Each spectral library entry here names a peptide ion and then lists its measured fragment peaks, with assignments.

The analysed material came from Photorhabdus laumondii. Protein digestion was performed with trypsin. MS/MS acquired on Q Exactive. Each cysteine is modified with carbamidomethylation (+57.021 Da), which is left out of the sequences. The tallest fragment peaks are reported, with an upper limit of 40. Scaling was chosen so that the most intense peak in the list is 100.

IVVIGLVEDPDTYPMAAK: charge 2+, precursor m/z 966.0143
171.113 [4] IG internal
185.165 [36] a2
199.144 [4] VV internal
213.160 [90] b2
218.150 [7] y2
267.207 [9]
270.181 [22] VIG internal
284.197 [16] IGL internal
289.187 [8] y3
300.137 [4] PMA internal
312.228 [71] b3
355.270 [16]
369.250 [20] VVIG internal
371.176 [6] PMAA internal
383.265 [31] VIGL internal
397.322 [5] a4
425.313 [7] b4
437.312 [4]
454.339 [13] a5
482.334 [48] b5
496.349 [14]
517.281 [82] y5
550.394 [4]
567.424 [7] a6
581.402 [13]
595.418 [23] b6
627.335 [5]
680.344 [14] y6
694.485 [6] b7
781.392 [17] y7
820.332 [4]
993.472 [100] y9
1108.498 [27] y10
1219.535 [8] y11-H2O
1237.541 [53] y11
1336.611 [41] y12
1449.694 [13] y13
1506.716 [48] y14
1619.803 [12] y15
1718.862 [4] y16
Conf.: 0.99

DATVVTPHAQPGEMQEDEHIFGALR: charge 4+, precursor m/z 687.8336
201.128 [23] TV internal
215.144 [22]
235.124 [28] PH internal
242.118 [13]
243.139 [26]
270.108 [54] b3-H2O
288.119 [39] b3
341.182 [17]
369.177 [30] b4-H2O
372.177 [26]
407.242 [14] y7²⁺
415.158 [14] PGEM internal
416.261 [15] y4
434.215 [18] PHAQ internal
563.330 [51] y5
676.415 [29] y6
715.670 [12]
721.341 [95] y19³⁺
755.024 [21] y20³⁺
782.044 [15]
787.430 [13]
788.047 [32] y21³⁺
805.377 [14]
813.474 [16] y7
821.070 [21]
854.751 [12] y23³⁺
860.523 [51]
864.905 [100] y15²⁺
888.480 [26]
889.482 [49]
918.462 [13]
920.423 [26] y16-NH3²⁺
959.591 [18]
964.454 [17] y17²⁺
1002.568 [18]
1032.985 [12] y18²⁺
1057.544 [13] y9
1081.510 [24] y19²⁺
1131.607 [34]
1186.585 [13] y10
Conf.: 0.99

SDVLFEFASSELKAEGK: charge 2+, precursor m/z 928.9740
129.103 [11] y1-H2O
175.119 [8]
203.066 [10] b2
204.134 [25] y2
213.160 [12] VL internal
215.139 [8] EL-CO internal
243.134 [9] EL internal
261.160 [10] LF internal
274.140 [8] a3
277.119 [11] FE internal
302.135 [100] b3
314.171 [9]
333.178 [8] y3
387.225 [8] a4
404.219 [18] y4
415.219 [34] b4
532.312 [15] y5
562.288 [16] b5
645.397 [11] y6
691.328 [14] b6
721.862 [14] y13²⁺
778.402 [14] y14²⁺
861.469 [16] y8
892.405 [11]
948.500 [40] y9
963.450 [20]
1000.524 [13]
1019.538 [45] y10
1110.510 [22]
1166.608 [52] y11
1238.566 [8]
1239.582 [9]
1245.662 [8]
1277.642 [8] y12-H2O
1295.650 [51] y12
1325.601 [17]
1442.718 [45] y13
1472.638 [9]
1544.758 [11]
1555.805 [9] y14
Conf.: 0.90

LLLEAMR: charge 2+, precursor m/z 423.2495
60.045 [2]
70.066 [5]
72.082 [14]
86.097 [100] immonium L/I
104.054 [1] immonium M
125.071 [1]
129.102 [1]
147.113 [2]
158.093 [1] y1-NH3
169.134 [1]
173.129 [32]
175.119 [7] y1
197.128 [1]
199.181 [55] a2
201.124 [26]
215.139 [3] LE-CO internal
227.176 [22] b2
243.135 [2] LE internal
256.145 [3]
262.140 [6]
273.141 [2]
284.140 [4]
289.134 [2] y2-NH3
300.192 [1]
306.161 [1] y2
310.166 [2] y5²⁺
314.172 [2] LEA internal
360.169 [2] y3-NH3
377.197 [13] y3
399.167 [4]
417.178 [1]
448.219 [4]
488.229 [2] y4-H2O
506.240 [19] y4
545.273 [16]
602.300 [1] y5-NH3
619.324 [55] y5
644.342 [5]
732.408 [10] y6
Conf.: 0.99

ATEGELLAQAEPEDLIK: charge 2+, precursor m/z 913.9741
147.113 [13] y1
155.082 [10] b2-H2O
173.092 [12] b2
187.072 [8] EG internal
260.197 [8] y2
284.124 [13] b3-H2O
298.104 [10] EGE-H2O internal
300.156 [14] GEL internal
316.114 [15] EGE internal
342.129 [15] PED internal
359.156 [8] b4
373.281 [10] y3
411.187 [10]
429.198 [9] EGEL internal
455.214 [16] PEDL internal
470.189 [17] b5-H2O
488.201 [23] b5
488.310 [10] y4
512.235 [8]
514.296 [10]
556.261 [15]
568.299 [12] PEDLI internal
573.288 [13] a6
583.273 [29] b6-H2O
601.284 [27] b6
669.349 [8]
696.357 [22] b7-H2O
714.403 [95] y6
767.396 [11] b8-H2O
785.406 [9] b8
825.435 [10] y7-H2O
843.446 [26] y7
967.476 [8] b10-NH3
1024.534 [10] y9-H2O
1025.518 [28] y9-NH3
1042.542 [34] y9
1113.579 [100]
1121.611 [11]
1226.665 [47] y11
1339.748 [20] y12
Conf.: 0.99